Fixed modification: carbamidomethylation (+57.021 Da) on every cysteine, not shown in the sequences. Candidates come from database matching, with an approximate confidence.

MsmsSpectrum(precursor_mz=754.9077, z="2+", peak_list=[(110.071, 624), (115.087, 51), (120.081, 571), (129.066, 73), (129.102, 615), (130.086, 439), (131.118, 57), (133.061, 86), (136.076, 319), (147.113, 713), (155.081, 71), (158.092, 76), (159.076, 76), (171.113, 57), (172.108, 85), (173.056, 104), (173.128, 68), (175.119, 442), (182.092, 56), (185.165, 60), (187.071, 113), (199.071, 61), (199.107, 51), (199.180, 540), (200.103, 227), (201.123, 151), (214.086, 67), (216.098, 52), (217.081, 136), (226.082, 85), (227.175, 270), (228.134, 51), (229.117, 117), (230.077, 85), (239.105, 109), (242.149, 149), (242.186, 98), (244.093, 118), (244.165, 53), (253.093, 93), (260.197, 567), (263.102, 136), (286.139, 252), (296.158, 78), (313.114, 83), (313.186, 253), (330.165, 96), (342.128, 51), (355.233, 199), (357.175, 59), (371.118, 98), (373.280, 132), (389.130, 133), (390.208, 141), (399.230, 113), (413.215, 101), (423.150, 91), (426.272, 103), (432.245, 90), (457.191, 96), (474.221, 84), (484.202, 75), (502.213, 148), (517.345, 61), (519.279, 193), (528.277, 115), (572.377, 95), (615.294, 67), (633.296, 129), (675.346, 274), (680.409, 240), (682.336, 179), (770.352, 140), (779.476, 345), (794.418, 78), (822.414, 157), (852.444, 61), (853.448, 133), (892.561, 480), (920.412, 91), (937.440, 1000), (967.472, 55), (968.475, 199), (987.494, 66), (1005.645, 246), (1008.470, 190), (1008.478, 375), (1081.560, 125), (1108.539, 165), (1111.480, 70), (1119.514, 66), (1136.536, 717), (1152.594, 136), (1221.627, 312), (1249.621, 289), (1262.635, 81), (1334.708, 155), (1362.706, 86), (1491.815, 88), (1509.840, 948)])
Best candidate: RLEEFFDAQLLK - 0.99
Modified residues: none
Molecular formula: C70H109N17O20
Calculated monoisotopic mass: 1507.8035 Da
Precursor mass error: -1.7 ppm
Share of listed intensity explained: 42%
Order not shown by the fragments: R1-E3
Interpreted peaks: 120.08: imm(F), 129.10: y1-H2O, 130.09: y1-NH3, 147.11: y1, 242.19: y2-H2O, 260.20: y2, 313.19: int(AQL), 355.23: int(QLL), 373.28: y3, 399.23: b3, 426.27: int(AQLL), 528.28: b4, 572.38: y5, 675.35: b5, 794.42: a6, 822.41: b6, 920.41: b7-NH3, 937.44: b7, 1008.48: b8, 1108.54: a9, 1119.51: b9-NH3, 1136.54: b9, 1221.63: a10, 1249.62: b10, 1334.71: y11-H2O, 1362.71: b11

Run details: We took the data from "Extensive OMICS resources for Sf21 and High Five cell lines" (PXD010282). Organisms in this study: Spodoptera frugiperda and Trichoplusia ni. Experimental condition: strain: Sf21; material: cells; extract: tryptic peptides, high pH reversed-phase prefractionated; method: MaxQuant Andromeda peak list, HCD FTMS. enzyme=trypsin. Charge deconvolution was applied to those fragments whose charge was readable.